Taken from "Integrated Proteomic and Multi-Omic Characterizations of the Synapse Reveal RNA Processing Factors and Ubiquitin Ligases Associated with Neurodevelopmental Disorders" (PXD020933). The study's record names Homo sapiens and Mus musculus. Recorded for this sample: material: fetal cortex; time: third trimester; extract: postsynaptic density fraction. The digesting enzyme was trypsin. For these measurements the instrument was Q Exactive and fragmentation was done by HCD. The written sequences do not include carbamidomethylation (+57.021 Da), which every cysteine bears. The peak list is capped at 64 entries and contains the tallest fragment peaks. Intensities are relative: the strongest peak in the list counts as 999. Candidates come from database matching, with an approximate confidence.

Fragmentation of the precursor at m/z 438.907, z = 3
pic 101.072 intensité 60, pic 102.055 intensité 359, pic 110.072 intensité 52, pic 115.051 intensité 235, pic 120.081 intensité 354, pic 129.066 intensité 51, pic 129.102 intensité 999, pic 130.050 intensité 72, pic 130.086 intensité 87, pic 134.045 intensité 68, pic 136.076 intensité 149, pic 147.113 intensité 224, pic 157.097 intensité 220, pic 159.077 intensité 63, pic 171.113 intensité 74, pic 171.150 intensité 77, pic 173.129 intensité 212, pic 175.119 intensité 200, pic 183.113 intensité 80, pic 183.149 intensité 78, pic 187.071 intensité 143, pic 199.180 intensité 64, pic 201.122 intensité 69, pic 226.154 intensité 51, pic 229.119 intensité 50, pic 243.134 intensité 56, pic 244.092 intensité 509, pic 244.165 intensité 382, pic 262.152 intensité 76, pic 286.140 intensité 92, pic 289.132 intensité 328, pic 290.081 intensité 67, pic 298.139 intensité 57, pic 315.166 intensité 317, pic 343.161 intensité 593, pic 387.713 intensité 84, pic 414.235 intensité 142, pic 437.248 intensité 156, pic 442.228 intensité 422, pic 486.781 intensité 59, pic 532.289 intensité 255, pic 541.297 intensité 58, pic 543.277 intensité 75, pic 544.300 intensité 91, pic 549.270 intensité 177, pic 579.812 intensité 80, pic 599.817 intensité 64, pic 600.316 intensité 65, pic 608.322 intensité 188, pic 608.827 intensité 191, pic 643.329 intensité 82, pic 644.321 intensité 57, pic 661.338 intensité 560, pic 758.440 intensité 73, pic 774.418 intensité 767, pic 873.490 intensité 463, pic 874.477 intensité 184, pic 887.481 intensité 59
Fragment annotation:
102.055 imm. E
115.051 internal GG
129.102 a2
130.086 y1-NH3
147.113 y1
157.097 b2
159.077 internal GE-CO
187.071 internal GE
201.122 internal EV-CO
226.154 y2-H2O
229.119 internal EV
243.134 internal IE
244.092 internal GGE
244.165 y2
286.140 internal GEV
289.132 internal CK
290.081 internal EC
315.166 a4
343.161 b4
387.713 y6++
414.235 a5
437.248 y7++
442.228 b5
486.781 y8++
532.289 y4
541.297 b6
579.812 y10++
599.817 y11-NH3++
600.316 y11-NH3++ iso1
608.322 y11++
608.827 y11++ iso1
643.329 y5-H2O
661.338 y5
774.418 y6
873.490 y7
Rank 1: VGGEVVIECKPK
Certainty: 99%
Calculated monoisotopic mass: 1313.7013 Da | Share of listed intensity explained: 78% | Bonds covered: 9 of 11 | Observed mass: 1313.699 Da